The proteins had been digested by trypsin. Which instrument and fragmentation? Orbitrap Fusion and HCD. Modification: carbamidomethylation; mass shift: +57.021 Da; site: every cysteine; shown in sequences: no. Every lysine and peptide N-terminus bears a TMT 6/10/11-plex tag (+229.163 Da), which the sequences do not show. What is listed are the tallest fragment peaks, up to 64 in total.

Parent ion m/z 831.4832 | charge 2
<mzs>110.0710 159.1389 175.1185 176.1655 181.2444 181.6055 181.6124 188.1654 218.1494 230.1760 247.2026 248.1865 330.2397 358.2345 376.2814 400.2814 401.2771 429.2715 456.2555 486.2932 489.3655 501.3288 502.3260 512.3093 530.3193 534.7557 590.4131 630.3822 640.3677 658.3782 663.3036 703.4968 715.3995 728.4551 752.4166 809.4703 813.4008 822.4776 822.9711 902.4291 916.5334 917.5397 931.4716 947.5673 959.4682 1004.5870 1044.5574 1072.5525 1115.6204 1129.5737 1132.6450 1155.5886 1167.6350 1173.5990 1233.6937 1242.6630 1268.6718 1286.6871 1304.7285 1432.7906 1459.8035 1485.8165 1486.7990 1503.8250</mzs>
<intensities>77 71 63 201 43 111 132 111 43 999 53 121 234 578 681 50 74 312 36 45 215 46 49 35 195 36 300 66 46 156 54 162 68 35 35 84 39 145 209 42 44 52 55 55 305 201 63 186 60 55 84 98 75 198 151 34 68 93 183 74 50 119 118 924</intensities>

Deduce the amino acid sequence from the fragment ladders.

From precursor m/z 831.4832 and charge 2+, the neutral mass comes to 1660.952 Da.

The y series goes from the C-terminus, and its starting value is water plus a proton (19.018):
y1 376.2814: +357.2636 = K(+229.16)
y2 489.3655: +113.0841 = L/I
y3 590.4131: +101.0476 = T
y4 703.4968: +113.0837 = L/I
y6 947.5673: +244.0705 = possibly D + E, or M(+15.99) + P (order not shown)
y7 1004.5870: +57.0197 = G
y8 1132.6450: +128.0580 = Q
y9 1233.6937: +101.0487 = T
y10 1304.7285: +71.0348 = A
What is left from the last y ion to MH+: 357.23 = Q with the terminal +229.16

Starting from a proton (1.007), the b series reads from the N-terminus:
b1 358.2345: +357.2272 = Q with the terminal +229.16
b2 429.2715: +71.0370 = A
b3 530.3193: +101.0478 = T
b4 658.3782: +128.0589 = Q
b5 715.3995: +57.0213 = G
b7 959.4682: +244.0687 = possibly D + E, or M(+15.99) + P (order not shown)
b8 1072.5525: +113.0843 = L/I
b9 1173.5990: +101.0465 = T
b10 1286.6871: +113.0881 = L/I
From the last b ion to the whole peptide (MH+ - H2O): 357.26 = K(+229.16)

So far the sequence reads QATQG<gap 244.0687>LTLK, with masses in place of the unread parts. L is written for L/I.

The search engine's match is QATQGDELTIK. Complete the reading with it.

DE accounts for the 244.0687 gap (calc. 244.070).
The peptide's calculated mass is 1660.940 Da.

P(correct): 0.99
Peaks accounted for: a1 (330.2397), b1 (358.2345), y1 (376.2814), a2 (401.2771), b2 (429.2715), y2 (489.3655), a3 (502.3260), b3-H2O (512.3093), b3 (530.3193), y3 (590.4131), a4 (630.3822), b4-H2O (640.3677), b4 (658.3782), y4 (703.4968), b5 (715.3995), b6-NH3 (813.4008), precursor-H2O^2 (822.4776), precursor-NH3^2 (822.9711), a7 (931.4716), y6 (947.5673), b7 (959.4682), y7 (1004.5870), a8 (1044.5574), b8 (1072.5525), y8-NH3 (1115.6204), y8 (1132.6450), b9-H2O (1155.5886), b9 (1173.5990), y9 (1233.6937), b10-H2O (1268.6718), b10 (1286.6871), y10 (1304.7285)